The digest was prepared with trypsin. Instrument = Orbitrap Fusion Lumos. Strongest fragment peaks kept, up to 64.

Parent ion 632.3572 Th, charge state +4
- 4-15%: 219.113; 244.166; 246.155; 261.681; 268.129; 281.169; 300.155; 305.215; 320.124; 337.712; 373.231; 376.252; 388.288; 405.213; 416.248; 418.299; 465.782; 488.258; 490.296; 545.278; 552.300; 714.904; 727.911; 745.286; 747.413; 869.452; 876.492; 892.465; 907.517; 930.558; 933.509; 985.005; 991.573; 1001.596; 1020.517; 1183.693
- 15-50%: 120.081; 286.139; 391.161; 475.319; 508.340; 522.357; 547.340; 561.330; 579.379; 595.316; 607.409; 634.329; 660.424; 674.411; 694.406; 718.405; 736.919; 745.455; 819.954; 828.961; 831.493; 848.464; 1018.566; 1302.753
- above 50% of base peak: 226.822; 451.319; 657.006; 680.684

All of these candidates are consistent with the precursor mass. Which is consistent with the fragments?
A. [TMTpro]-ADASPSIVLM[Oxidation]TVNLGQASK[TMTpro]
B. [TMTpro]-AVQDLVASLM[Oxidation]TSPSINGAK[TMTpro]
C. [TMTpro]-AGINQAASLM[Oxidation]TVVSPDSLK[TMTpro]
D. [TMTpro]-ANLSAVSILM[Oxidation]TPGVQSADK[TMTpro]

Answer B: [TMTpro]-AVQDLVASLM[Oxidation]TSPSINGAK[TMTpro].

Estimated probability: 99%
Fragment matches: 451.32 y1, 522.36 y2, 261.68 y2^2, 579.38 y3, 848.46 y14^2, 376.25 b1, 475.32 b2, 718.41 b4, 831.49 b5, 930.56 b6, 1001.60 b7, 1183.69 b9-H2O, 268.13 int. TSP-H2O, 286.14 int. TSP, 305.22 intact tag